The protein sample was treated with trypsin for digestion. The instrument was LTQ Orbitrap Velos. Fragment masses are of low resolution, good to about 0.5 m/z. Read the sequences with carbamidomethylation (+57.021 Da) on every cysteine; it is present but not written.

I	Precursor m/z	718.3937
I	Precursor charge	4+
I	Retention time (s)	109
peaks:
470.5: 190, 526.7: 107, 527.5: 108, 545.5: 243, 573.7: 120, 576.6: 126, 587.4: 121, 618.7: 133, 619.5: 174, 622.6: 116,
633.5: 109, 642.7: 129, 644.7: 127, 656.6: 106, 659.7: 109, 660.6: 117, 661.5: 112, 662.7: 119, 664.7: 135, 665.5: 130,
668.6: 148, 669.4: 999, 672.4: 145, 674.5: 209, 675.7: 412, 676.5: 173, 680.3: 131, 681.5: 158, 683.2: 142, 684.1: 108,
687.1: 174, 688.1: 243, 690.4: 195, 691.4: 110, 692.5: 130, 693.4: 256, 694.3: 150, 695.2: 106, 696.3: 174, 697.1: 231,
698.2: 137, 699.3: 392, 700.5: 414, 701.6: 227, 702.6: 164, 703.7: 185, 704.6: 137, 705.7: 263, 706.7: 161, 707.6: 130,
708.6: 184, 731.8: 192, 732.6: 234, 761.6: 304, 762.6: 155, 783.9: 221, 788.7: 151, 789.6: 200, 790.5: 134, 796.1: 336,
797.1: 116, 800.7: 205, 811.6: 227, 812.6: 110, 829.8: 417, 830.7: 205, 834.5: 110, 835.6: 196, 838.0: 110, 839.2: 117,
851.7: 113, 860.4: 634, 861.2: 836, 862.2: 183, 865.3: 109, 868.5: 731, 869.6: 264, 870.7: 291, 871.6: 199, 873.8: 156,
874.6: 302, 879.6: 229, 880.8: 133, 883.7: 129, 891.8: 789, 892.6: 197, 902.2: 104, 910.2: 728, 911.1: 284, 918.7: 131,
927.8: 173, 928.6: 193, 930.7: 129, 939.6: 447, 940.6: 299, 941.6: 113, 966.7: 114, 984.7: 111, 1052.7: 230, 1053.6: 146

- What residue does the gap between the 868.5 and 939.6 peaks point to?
  It works out to 71.1, which fits alanine (A) (residue mass 71.0).

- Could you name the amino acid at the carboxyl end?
  That is lysine (K).

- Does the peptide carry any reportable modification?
  None to report.

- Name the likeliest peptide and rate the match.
  VVWHNRPFEAIIQEVIAGSHDLVLK, very strong

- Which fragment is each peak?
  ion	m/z
y23³⁺	891.8
y8	868.5
b15²⁺	910.2
b14²⁺	860.4
y9	939.6
y22³⁺	829.8
b11²⁺	675.7
b13²⁺	796.1
y14²⁺	761.6
y9 iso1	940.6
y8 iso1	869.6
y10	1052.7
y7	811.6
y10 iso1	1053.6
y5	587.4
b16²⁺	966.7
y7 iso1	812.6

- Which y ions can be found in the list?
  y5, y7, y8, y9, y10, y14, y22 and y23.

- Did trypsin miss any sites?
  Missed sites: 0.

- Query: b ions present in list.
  b11, b13, b14, b15 and b16.

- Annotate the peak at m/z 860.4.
  Ion: b14²⁺. m/z: 860.4. Corresponds to the first 14 residues (VVWHNRPFEAIIQE), charge 2+.